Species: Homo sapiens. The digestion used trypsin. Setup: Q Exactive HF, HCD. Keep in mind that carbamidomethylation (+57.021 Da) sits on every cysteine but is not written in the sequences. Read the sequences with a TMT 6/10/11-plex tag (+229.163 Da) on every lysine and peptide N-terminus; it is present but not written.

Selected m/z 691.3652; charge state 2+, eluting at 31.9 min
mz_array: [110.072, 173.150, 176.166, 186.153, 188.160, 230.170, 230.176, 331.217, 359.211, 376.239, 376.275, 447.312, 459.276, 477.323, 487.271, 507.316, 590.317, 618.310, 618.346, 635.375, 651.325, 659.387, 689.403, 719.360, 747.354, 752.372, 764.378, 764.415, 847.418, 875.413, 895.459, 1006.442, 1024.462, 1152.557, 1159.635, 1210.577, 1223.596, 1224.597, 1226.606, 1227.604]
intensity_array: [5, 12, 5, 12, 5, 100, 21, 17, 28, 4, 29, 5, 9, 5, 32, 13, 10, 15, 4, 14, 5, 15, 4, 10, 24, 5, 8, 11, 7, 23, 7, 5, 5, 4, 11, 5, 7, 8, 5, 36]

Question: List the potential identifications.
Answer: EQMEQMK
Match confidence: high
Not ruled out: none close

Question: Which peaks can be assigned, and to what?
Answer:
230.170,tag ion
331.217,a1
359.211,b1
376.275,y1
459.276,a2
487.271,b2
507.316,y2
590.317,a3
618.310,b3
618.346,y3-NH3
635.375,y3
719.360,a4
747.354,b4
764.415,y4
847.418,a5
875.413,b5
895.459,y5

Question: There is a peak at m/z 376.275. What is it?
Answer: What appears at m/z 376.275 is y1, namely the last residue (K), charge 1+.

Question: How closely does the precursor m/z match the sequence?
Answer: Referenced to the computed m/z of 691.3646, the error is +0.8 ppm.